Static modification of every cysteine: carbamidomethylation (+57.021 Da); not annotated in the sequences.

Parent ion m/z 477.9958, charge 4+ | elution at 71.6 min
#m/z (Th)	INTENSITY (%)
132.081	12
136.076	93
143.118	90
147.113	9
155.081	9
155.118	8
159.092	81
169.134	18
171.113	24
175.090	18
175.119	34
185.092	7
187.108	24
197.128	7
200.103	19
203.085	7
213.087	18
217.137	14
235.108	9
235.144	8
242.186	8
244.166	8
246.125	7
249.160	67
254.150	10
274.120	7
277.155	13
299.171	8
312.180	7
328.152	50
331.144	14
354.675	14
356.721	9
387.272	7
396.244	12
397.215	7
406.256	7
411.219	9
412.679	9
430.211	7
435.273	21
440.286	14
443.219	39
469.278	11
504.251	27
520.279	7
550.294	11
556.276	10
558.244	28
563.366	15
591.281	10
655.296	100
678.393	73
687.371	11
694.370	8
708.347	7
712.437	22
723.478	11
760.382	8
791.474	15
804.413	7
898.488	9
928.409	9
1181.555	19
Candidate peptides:
1) AVMAQVKPGVSWPDMHR (confidence 99%)
Calculated mass: 1907.9498 Da
Explained intensity: 52%
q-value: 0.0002
Neutral mass: 1907.954 Da
Order taken from the database: A1-V2, A4-K7, P8-V10, S11-W12
Labelled peaks:
| m/z | ion |
|---|---|
| 175.119 | y1 |
| 312.180 | y2 |
| 443.219 | y3 |
| 558.244 | y4 |
| 655.296 | y5 |
| 328.152 | y5^2 |
| 928.409 | y7 |
| 1181.555 | y10 |
| 591.281 | y10^2 |
| 804.413 | y14^2 |
| 171.113 | b2 |
| 412.679 | y6-NH3^2 |
| 760.382 | y13-NH3^2 |
| 143.118 | a2 |
| 155.081 | PG internal |
| 175.090 | MA-CO internal |
| 185.092 | PD-CO internal |
| 187.108 | VS internal |
| 200.103 | AQ internal |
| 203.085 | MA internal |
| 213.087 | PD internal |
| 246.125 | SW-CO internal |
| 254.150 | PGV internal |
| 274.120 | SW internal |
| 299.171 | AQV internal |
| 331.144 | MAQ internal |
| 430.211 | VMAQ internal |
| 159.092 | W immonium |

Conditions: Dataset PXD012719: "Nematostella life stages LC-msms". Species: Nematostella vectensis. The digestion used trypsin. Measured on Q Exactive (HCD).